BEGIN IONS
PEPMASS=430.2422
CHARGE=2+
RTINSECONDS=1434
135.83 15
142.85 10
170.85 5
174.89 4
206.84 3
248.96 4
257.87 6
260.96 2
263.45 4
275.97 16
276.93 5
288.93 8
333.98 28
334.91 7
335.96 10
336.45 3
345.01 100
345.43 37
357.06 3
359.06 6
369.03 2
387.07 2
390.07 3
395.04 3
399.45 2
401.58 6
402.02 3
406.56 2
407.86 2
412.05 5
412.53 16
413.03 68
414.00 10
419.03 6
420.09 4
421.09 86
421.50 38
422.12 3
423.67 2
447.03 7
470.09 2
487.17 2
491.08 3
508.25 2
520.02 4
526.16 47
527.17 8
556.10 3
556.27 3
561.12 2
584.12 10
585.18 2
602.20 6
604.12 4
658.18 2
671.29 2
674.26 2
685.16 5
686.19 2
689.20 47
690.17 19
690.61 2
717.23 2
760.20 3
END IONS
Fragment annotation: 174.89 [y1 +R] | 275.97 [y2 +T] | 413.03 [y3 +H] | 526.16 [y4 +L] | 689.20 [y5 +Y] | 345.01 [y5^2] | 170.85 [b2 +GL] | 333.98 [b3 +Y] | 447.03 [b4 +L] | 584.12 [b5 +H] | 685.16 [b6 +T] | 395.04 [y3-H2O] | 142.85 [a2] | 421.09 [precursor-H2O^2] | 135.83 [immonium Y] | 414.00 [y3 M+1] | 527.17 [y4 M+1] | 585.18 [b5 M+1] | 686.19 [b6 M+1] | 690.17 [y5 M+1]
Best match: GLYLHTR - 0.99
Mods: none
Formula: C39H62N12O10
Calculated monoisotopic mass: 858.4712 Da
Precursor error: -1.6 ppm
Matched intensity: 67%
Observed mass: 858.470 Da

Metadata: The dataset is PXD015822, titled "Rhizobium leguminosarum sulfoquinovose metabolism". Origin (species): Rhizobium cf. leguminosarum. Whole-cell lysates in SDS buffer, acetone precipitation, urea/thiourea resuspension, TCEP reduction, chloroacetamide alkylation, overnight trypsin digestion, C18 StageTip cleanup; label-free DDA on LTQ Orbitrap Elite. The sample: material: whole cell lysate; treatment: sulfoquinovose. Enzyme used for proteolysis: trypsin. Instrument: LTQ Orbitrap Elite, CID. Low-resolution MS/MS; allow 0.5 m/z on fragment masses.